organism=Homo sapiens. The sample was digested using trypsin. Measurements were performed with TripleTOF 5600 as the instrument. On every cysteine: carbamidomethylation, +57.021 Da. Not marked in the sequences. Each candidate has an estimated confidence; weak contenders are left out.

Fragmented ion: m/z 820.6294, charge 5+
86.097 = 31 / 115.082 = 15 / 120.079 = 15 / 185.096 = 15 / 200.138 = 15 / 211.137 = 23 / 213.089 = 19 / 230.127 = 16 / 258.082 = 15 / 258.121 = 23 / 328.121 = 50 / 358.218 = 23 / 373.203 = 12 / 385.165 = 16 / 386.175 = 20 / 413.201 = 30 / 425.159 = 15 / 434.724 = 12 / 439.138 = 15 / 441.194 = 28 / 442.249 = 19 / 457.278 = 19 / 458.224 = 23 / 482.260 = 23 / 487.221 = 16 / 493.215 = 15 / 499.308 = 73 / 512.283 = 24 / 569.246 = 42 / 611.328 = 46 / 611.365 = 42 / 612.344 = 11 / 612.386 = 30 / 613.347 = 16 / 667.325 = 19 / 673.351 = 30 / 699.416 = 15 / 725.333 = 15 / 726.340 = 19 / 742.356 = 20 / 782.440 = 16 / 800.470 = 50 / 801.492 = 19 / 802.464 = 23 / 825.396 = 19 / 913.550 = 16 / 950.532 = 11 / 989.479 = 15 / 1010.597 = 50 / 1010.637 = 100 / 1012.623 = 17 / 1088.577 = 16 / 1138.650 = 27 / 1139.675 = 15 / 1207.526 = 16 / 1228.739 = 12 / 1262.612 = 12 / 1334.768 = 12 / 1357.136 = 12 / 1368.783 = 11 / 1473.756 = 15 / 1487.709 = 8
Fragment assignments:
499.308 y5+
612.386 y6+
699.416 y7+
800.470 y8+
913.550 y9+
457.278 y9++
1010.597 y10+
1138.650 y11+
258.121 b2+
386.175 b3+
487.221 b4+
1473.756 b14+
782.440 y8-H2O+
742.356 b7-H2O+
230.127 a2+
413.201 internal-TDVP
86.097 immonium L/I
120.079 immonium F
Peptide matches: {"AWQTATTTLNASNLIYPIFVTDVPDDIQPITSLPGVAR": "90%"}
Mods: none
Molecular formula: C186H292N46O58
Backbone bonds with an ion: 11 of 37